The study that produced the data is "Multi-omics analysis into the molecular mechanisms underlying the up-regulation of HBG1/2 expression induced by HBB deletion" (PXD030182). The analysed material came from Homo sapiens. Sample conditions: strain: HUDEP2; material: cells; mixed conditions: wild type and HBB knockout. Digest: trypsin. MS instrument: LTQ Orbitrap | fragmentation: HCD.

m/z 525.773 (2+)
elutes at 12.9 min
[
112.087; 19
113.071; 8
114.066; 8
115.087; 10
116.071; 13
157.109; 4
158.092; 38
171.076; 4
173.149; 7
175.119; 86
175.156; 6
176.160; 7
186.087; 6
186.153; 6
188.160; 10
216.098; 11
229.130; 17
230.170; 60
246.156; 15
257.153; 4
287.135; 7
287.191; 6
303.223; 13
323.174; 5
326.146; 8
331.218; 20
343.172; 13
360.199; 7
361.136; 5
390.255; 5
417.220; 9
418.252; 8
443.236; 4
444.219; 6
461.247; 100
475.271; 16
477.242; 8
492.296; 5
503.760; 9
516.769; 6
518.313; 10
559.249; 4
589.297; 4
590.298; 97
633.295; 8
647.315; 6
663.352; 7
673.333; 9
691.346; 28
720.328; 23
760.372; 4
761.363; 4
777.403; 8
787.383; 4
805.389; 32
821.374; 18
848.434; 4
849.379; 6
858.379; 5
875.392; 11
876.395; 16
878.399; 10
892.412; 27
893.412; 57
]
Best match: [TMT6plex]-TSGDTNAR, 0.99
Mods: a TMT 6/10/11-plex tag on the N-terminus | Chemical formula: C38[13C]4H72N13[15N]O17 | Monoisotopic mass: 1049.5304 Da | Explained intensity: 68% | Backbone bonds with an ion: 7 of 7 | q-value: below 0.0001 | Protein match: Nuclear pore complex protein Nup93 (NUP93, Q8N1F7) | Organism: Homo sapiens
Fragment ions: 175.119 = y1; 246.156 = y2; 360.199 = y3; 461.247 = y4; 633.295 = y6; 720.328 = y7; 331.218 = b1; 418.252 = b2; 475.271 = b3; 590.298 = b4; 691.346 = b5; 805.389 = b6; 157.109 = y1-H2O; 158.092 = y1-NH3; 229.130 = y2-NH3; 343.172 = y3-NH3; 443.236 = y4-H2O; 444.219 = y4-NH3; 559.249 = y5-NH3; 673.333 = b5-H2O; 787.383 = b6-H2O; 303.223 = a1; 390.255 = a2; 663.352 = a5; 516.769 = precursor-H2O²⁺; 186.087 = internal NA; 216.098 = internal TN; 287.135 = internal TNA; 361.136 = internal SGDT; 112.087 = imm. R-NH3; 230.170 = whole tag